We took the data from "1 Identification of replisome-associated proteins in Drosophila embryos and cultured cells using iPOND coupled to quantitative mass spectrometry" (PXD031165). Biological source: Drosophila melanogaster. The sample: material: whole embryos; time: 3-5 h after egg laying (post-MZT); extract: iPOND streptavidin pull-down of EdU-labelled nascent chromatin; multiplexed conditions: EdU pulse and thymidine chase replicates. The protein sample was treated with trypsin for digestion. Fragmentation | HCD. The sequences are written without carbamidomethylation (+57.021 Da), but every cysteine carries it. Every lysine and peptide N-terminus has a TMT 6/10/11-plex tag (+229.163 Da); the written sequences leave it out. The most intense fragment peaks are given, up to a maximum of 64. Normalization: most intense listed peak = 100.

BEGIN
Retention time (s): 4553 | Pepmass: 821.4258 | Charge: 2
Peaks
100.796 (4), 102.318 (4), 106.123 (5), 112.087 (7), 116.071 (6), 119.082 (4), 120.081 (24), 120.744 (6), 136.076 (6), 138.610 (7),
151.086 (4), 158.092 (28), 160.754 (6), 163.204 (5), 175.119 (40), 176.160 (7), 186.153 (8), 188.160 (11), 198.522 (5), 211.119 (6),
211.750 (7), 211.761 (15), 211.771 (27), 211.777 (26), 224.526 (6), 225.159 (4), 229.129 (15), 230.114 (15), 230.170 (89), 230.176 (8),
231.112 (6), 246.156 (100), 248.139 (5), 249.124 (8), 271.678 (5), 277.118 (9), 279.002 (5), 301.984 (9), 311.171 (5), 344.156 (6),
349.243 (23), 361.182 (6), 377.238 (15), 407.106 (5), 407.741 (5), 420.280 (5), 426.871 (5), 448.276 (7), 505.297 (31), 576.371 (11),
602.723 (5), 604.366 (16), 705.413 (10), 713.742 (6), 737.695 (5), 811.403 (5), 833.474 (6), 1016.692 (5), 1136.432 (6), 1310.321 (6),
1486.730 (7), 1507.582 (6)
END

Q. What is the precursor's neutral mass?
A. The calculation (m/z − 1.00728) × 2 returns 1640.837 Da.

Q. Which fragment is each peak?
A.
y1: 175.119
y2: 246.156
y3: 361.182
b1: 377.238
b2: 448.276
b3: 505.297
b4: 604.366
b5: 705.413
b6: 833.474
y1-17: 158.092
y2-17: 229.129
y3-17: 344.156
a1: 349.243
a2: 420.280
a4: 576.371
internal TQ: 230.114
internal FE-28: 249.124
internal FE: 277.118
imm R-17: 112.087
imm F: 120.081
tag ion: 230.170

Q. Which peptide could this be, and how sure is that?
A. FAGVTQFEATDAR (confidence 0.99)

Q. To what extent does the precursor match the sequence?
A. Against the calculated m/z of 821.4253, the error is +0.6 ppm.

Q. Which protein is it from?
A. Puromycin-sensitive aminopeptidase (Psa-RC, E8NH92), residues 338 to 350 (other genes whose proteins hold it: 2).